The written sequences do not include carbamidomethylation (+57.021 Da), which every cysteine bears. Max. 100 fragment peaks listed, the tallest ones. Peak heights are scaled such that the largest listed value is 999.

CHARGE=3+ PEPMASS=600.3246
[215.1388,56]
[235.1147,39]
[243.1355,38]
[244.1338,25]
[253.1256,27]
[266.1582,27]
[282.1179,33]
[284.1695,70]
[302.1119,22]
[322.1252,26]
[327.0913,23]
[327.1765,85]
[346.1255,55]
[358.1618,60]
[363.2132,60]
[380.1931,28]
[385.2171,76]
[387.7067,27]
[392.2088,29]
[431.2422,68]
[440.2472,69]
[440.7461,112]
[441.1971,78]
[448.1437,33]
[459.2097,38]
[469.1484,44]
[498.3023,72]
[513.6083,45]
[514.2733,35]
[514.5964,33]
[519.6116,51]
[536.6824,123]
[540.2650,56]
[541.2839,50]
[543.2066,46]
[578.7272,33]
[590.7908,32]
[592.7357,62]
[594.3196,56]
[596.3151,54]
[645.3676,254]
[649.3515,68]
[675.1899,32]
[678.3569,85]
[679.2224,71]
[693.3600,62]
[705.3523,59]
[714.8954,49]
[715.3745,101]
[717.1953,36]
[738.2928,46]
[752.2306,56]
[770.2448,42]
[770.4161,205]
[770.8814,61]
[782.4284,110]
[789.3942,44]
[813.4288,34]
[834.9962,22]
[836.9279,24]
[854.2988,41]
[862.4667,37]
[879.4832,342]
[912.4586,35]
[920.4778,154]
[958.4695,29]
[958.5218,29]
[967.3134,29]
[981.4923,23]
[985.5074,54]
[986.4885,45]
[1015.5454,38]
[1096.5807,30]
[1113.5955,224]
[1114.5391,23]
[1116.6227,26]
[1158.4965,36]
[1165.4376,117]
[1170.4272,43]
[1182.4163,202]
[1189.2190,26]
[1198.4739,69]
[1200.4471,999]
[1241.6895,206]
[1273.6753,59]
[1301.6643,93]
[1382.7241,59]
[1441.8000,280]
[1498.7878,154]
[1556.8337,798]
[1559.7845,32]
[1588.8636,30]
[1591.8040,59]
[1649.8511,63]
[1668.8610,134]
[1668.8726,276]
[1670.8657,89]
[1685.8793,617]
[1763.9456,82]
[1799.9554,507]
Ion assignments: 284.1695 (y2 +HK); 385.2171 (y3 +T); 498.3023 (y4 +L); 645.3676 (y5 +F); 782.4284 (y6 +H); 879.4832 (y7 +P); 440.2472 (y7++); 1113.5955 (y9 +PH); 1241.6895 (y10 +K); 1441.8000 (y12 +TV); 1556.8337 (y13 +D); 519.6116 (y13+++); 1685.8793 (y14 +E); 243.1355 (b2 +LE); 358.1618 (b3 +D); 459.2097 (b4 +T); 392.2088 (b7++ +VKP); 920.4778 (b8 +H); 1301.6643 (b11 +PHF); 862.4667 (y7-NH3); 431.2422 (y7-H2O++); 1096.5807 (y9-NH3); 770.4161 (y13-NH3++); 1668.8610 (y14-NH3); 441.1971 (b4-H2O); 540.2650 (b5-H2O); 1498.7878 (b13-NH3); 215.1388 (a2); 1273.6753 (a11); 594.3196 (precursor-H2O+++); 346.1255 (internal EDT); 363.2132 (internal KPH); 596.3151 (internal PHFLT)
Call: LEDTVKPHPHFLTHK
ID confidence: high
Elemental formula: C83H127N23O22
Error: -0.4 ppm
Intensity explained: 49%
Backbone bonds with an ion: 13 of 14
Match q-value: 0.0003
Order not fixed by the main ion series: H14-K15

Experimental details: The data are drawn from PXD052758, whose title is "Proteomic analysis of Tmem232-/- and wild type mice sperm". Organism: Mus musculus. Sample details: material: sperm from caudal epididymis; time: 8 weeks old; multiplexed genotypes: Tmem232 knockout and wild type. Peptides were produced with trypsin as the protease. Run on timsTOF Pro. Charge deconvolution was applied to those fragments whose charge was readable.